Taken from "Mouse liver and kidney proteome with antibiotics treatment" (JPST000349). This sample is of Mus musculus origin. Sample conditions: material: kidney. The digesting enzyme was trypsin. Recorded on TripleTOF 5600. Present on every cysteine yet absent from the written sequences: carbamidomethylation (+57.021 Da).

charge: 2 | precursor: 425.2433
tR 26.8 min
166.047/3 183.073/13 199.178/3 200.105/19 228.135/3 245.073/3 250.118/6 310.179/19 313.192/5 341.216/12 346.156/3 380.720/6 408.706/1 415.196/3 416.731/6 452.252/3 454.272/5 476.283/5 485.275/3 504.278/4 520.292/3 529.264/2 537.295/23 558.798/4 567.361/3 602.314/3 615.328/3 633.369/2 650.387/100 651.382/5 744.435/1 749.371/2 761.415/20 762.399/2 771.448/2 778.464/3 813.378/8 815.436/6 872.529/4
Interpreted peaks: [(310.179, "y2 +YK"), (537.295, "y4 +LN"), (650.387, "y5 +L"), (778.464, "y6 +Q"), (200.105, "b2 +AQ"), (313.192, "b3 +L"), (633.369, "y5-NH3"), (761.415, "y6-NH3"), (183.073, "b2-NH3"), (416.731, "parent-NH3^2"), (228.135, "internal LN")]
Leading candidate: AQLLNYK
Conf.: likely, 80%